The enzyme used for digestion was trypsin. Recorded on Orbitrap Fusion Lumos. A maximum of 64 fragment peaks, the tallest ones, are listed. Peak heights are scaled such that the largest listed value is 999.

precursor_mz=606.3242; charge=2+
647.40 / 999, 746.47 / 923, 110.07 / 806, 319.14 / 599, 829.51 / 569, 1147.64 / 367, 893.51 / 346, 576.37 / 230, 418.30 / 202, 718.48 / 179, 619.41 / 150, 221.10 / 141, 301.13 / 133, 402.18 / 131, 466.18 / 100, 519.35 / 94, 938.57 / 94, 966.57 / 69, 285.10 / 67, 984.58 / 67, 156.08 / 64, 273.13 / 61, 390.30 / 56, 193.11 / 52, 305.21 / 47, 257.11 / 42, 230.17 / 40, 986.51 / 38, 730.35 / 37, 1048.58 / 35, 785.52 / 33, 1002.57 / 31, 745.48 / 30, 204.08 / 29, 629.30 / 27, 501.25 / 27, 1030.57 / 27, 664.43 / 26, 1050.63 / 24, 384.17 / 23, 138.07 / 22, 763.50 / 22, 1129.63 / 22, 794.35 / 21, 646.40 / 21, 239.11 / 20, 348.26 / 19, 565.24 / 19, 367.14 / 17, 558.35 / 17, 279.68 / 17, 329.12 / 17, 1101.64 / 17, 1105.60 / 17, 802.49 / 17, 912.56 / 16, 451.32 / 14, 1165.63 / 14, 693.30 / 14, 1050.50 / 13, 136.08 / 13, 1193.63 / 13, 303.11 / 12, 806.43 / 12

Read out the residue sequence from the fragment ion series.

The precursor at m/z 606.3242 with charge 2+ has a neutral mass of 1210.634 Da.

For the y series, read from the C-terminus and start from water plus a proton (19.018):
y2 319.14: +300.12 = maybe H + Y, or N + W; order not shown
y3 466.18: +147.04 = M(+15.99)
y4 565.24: +99.06 = V
y? 693.30: +128.06 = maybe Q, or A + G; order not shown
y? 794.35: +101.05 = T
Spacing between the final y ion and MH+: 417.29 = L/I with the terminal +304.21

b series from the N-terminal end, starting value H+ (1.007):
b1 418.30: +417.29 = L/I with the terminal +304.21
b2 519.35: +101.05 = T
b3 576.37: +57.02 = G
b4 647.40: +71.03 = A
b5 746.47: +99.07 = V
b6 893.51: +147.04 = M(+15.99)
b7 1030.57: +137.06 = H
Final b -> MH+ less water: 163.06 = Y

Spectrum assigned to (tmtpro)-LTGAVM(ox)HY (calc. 1210.634 Da). The mass differences alone cannot distinguish L from I.

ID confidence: firm
Assignments: 319.14 -> y2; 466.18 -> y3; 565.24 -> y4; 693.30 -> y6; 794.35 -> y7; 418.30 -> b1; 519.35 -> b2; 576.37 -> b3; 647.40 -> b4; 746.47 -> b5; 893.51 -> b6; 1030.57 -> b7; 301.13 -> y2-H2O; 402.18 -> y3-CH4SO; 501.25 -> y4-CH4SO; 629.30 -> y6-CH4SO; 730.35 -> y7-CH4SO; 558.35 -> b3-H2O; 829.51 -> b6-CH4SO; 966.57 -> b7-CH4SO; 390.30 -> a1; 619.41 -> a4; 718.48 -> a5; 1002.57 -> a7; 257.11 -> internal-M(ox)H-CO; 285.10 -> internal-M(ox)H; 384.17 -> internal-VM(ox)H; 110.07 -> H immonium; 136.08 -> Y immonium; 305.21 -> cleaved tag